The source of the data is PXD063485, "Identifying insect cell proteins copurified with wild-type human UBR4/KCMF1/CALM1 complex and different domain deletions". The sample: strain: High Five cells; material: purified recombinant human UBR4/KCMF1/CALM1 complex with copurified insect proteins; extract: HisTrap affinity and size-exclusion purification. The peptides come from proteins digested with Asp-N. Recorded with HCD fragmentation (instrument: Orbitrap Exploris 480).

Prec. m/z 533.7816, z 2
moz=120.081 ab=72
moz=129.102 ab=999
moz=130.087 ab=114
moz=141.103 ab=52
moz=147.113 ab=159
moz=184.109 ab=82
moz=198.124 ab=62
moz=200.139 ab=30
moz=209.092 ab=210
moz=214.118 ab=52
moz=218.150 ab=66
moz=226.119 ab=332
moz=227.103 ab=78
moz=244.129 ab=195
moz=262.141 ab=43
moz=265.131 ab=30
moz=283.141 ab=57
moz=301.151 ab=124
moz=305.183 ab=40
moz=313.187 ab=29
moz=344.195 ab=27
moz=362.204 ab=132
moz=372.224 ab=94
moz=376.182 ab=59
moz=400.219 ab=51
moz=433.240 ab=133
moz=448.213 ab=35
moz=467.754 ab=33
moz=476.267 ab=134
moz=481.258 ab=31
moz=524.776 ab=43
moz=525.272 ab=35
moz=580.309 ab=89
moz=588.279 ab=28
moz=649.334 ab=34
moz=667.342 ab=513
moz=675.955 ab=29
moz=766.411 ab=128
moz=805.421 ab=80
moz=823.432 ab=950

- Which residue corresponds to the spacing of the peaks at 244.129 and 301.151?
  It works out to 57.022, which fits glycine (G) (residue mass 57.021).

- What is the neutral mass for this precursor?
  Subtract 1.00728 from the m/z and multiply the result by 2: 1065.549 Da.

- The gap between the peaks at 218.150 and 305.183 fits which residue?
  The residue mass of serine (S) is 87.032, which matches the gap of 87.033.

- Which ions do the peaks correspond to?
  120.081 -> imm F, 129.102 -> y1-18, 130.087 -> y1-17, 147.113 -> y1, 200.139 -> y2-18, 218.150 -> y2, 226.119 -> b2-18, 227.103 -> b2-17, 244.129 -> b2, 283.141 -> b3-18, 301.151 -> b3, 305.183 -> y3, 344.195 -> y4-18, 362.204 -> y4, 372.224 -> a4, 400.219 -> b4, 433.240 -> y5, 467.754 -> y10-17(2+), 476.267 -> y10(2+), 524.776 -> precursor-18(2+), 525.272 -> precursor-17(2+), 580.309 -> y6, 649.334 -> y7-18, 667.342 -> y7, 766.411 -> y8, 805.421 -> y9-18, 823.432 -> y9

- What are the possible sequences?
  DKGVSFAGSAK (very strong)

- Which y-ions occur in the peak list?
  y1, y2, y3, y4, y5, y6, y7, y8, y9 and y10.

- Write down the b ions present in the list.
  b2, b3 and b4.

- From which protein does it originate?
  Perilipin-4-like isoform X1 (LOC113502218, A0A7E5WFK9), residues 862 to 872.